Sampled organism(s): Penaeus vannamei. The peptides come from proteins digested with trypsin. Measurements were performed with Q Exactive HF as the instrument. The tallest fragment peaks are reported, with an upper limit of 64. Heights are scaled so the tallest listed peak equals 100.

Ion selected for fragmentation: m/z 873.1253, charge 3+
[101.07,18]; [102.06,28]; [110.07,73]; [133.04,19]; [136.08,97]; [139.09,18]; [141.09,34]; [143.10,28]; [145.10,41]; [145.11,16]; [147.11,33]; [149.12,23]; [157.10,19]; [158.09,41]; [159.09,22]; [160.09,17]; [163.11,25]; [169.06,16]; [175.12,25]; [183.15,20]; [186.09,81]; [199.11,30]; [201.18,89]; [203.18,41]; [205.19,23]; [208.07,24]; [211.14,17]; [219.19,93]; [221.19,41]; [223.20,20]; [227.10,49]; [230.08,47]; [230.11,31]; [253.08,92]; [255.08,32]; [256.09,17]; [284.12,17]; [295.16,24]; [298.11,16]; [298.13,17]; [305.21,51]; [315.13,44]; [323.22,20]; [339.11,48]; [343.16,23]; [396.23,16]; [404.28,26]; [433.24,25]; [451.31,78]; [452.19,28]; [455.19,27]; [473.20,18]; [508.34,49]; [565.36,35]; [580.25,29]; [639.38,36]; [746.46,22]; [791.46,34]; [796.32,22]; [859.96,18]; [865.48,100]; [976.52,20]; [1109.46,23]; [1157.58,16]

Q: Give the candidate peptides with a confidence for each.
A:
1. NAESAIEALK(+304.21)EYEPEMGK(+304.21) | 0.99

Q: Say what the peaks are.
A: 102.06 (imm. E), 136.08 (imm. Y), 158.09 (a2+), 169.06 (b2-NH3+), 186.09 (b2+), 298.11 (b3-NH3+), 315.13 (b3+), 433.24 (y5++), 451.31 (y1+), 455.19 (b5-H2O+), 473.20 (b5+), 508.34 (y2+), 639.38 (y3+), 859.96 (y9++), 865.48 (y5+), 976.52 (y6-H2O+), 1157.58 (y7+)

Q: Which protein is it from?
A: Calcium-transporting ATPase (U5HSJ7), residues 111 to 128; it is shared, with other genes numbering 3.

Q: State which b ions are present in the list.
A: b2, b3 and b5.

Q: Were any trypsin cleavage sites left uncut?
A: 1, after K10.